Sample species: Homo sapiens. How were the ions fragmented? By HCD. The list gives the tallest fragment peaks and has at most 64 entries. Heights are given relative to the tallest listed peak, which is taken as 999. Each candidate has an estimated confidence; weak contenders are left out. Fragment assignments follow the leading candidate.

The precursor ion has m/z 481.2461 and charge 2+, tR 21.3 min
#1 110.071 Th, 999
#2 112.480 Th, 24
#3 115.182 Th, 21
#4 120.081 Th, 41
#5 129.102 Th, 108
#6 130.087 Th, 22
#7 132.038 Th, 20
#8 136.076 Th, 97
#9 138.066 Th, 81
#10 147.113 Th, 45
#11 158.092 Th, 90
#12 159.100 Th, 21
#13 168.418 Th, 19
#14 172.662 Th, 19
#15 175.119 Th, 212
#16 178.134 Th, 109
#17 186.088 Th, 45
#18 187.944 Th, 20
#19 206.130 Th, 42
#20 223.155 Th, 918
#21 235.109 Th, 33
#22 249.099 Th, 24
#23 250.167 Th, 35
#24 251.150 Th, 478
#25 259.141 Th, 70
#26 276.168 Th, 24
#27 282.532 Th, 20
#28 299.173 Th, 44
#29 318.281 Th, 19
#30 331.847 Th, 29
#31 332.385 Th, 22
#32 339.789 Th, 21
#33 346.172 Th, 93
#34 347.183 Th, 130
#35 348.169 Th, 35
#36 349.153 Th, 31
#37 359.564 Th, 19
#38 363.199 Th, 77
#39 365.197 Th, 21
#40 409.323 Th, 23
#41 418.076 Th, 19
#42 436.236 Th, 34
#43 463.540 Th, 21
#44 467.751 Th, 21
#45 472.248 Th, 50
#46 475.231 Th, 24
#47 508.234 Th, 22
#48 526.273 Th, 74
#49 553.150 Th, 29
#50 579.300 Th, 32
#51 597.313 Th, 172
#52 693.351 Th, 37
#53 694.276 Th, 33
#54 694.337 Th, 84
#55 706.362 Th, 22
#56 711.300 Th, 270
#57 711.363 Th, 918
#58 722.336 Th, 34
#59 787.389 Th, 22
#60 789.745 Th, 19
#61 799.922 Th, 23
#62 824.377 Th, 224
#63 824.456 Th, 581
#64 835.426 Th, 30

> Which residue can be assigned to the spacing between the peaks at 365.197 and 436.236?
The interval measures 71.039 and matches alanine (A), residue mass 71.037.

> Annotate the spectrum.
y(1) (175.119); y(2) (276.168); y(3) (363.199); y(4) (526.273); y(5) (597.313); b(2) (251.150); b(3) (365.197); b(4) (436.236); b(7) (787.389); y(1)-17 (158.092); y(2)-17 (259.141); y(3)-17 (346.172); y(5)-18 (579.300); b(3)-18 (347.183); b(3)-17 (348.169); a(2) (223.155); parent-18^2 (472.248); int. NA (186.088); int. AY (235.109); int. LNA (299.173); int. NAY (349.153); immonium H (110.071); immonium Y (136.076)

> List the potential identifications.
HLNAYSTR
Confidence: confident